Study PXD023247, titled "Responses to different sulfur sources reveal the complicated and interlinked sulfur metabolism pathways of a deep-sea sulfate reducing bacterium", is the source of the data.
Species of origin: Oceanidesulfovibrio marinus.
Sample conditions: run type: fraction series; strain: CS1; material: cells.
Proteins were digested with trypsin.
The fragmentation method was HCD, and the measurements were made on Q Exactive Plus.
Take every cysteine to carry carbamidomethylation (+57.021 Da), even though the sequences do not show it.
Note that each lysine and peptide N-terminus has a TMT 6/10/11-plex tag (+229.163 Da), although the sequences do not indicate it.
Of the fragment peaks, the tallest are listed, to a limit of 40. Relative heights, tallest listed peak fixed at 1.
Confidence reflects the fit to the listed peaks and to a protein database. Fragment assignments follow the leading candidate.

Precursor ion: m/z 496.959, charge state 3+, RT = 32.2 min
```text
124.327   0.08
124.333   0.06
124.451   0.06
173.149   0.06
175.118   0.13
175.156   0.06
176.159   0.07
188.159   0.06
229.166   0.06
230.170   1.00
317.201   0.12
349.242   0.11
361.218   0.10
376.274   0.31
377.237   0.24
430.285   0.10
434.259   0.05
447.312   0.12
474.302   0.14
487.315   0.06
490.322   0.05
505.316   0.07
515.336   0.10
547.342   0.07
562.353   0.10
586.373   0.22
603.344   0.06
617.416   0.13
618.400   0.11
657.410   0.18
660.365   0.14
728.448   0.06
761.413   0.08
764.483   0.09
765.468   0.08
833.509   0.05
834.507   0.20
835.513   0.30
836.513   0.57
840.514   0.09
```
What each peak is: y1 (175.118), y3 (361.218), y4 (474.302), y5 (603.344), y6 (660.365), y7 (761.413), b3 (515.336), b4 (586.373), b5 (657.410), b6 (728.448), tag ion (230.170)
Proposed sequence: LATAAATGELSVR - 99%
Intensity explained: 38%
Backbone bonds with an ion: 9 of 12
From protein: Formate dehydrogenase accessory protein FdhE (fdhE, A0A6P1ZDB5)
Position in protein: 107-119
Protein's organism: Oceanidesulfovibrio marinus
Precursor neutral mass: 1487.855 Da
Order not fixed by the main ion series: L1-T3, S11-V12